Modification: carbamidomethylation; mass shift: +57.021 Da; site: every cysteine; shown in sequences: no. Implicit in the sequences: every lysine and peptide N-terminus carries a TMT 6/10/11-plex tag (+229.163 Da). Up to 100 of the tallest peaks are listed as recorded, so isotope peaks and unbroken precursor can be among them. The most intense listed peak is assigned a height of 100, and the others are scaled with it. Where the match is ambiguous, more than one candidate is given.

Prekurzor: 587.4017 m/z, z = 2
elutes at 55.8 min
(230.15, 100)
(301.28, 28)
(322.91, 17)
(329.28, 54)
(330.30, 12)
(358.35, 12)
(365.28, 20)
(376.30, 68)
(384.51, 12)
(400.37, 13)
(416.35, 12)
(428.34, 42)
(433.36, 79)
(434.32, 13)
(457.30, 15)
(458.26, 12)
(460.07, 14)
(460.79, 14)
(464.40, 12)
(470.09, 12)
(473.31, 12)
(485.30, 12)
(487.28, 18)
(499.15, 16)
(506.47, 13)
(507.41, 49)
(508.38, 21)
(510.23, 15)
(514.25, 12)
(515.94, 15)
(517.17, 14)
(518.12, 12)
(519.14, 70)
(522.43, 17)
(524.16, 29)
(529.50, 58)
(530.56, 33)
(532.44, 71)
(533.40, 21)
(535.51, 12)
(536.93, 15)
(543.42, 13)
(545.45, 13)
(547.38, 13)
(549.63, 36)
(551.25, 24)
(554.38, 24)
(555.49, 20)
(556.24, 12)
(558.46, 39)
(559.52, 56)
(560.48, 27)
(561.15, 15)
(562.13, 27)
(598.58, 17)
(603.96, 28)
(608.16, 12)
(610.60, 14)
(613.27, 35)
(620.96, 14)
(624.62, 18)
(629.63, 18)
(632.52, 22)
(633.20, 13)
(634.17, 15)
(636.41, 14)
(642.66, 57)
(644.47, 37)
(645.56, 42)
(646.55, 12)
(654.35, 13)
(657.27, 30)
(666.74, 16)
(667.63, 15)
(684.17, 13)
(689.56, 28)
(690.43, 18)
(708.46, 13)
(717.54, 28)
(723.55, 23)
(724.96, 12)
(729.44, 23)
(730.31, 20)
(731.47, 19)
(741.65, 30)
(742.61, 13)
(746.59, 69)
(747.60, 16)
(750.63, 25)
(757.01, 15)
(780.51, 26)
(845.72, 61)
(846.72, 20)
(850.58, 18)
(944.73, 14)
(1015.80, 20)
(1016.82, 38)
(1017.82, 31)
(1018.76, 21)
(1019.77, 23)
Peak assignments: y1 +K 376.30, y2 +G 433.36, y3 +V 532.44, y4 +L 645.56, y5 +T 746.59, y6 +V 845.72, b1 +V 329.28, b2 +V 428.34, b3 +T 529.50, b4 +L 642.66, b5 +V 741.65, y1-H2O 358.35, b5-H2O 723.55, b6-H2O 780.51, a1 301.28, a2 400.37, y2 isotope 434.32, y3 isotope 533.40, y4 isotope 646.55, b5 isotope 742.61, y5 isotope 747.60, y6 isotope 846.72
Match: VVTLVGK (prob. 99%)
Modifications: only the fixed ones
Chemical formula: C49[13C]8H102N10[15N]2O13
Mass error: -0.8 ppm
Matched intensity: 33%
Protein's organism: Pelagomonas calceolata

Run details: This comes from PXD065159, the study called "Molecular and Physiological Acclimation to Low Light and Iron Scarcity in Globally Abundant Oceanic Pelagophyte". Taxon: Pelagomonas calceolata. Enzyme used for proteolysis: trypsin. Fragmentation was carried out by CID, with LTQ Orbitrap Velos as the instrument. Fragment m/z values are accurate only to about 0.5.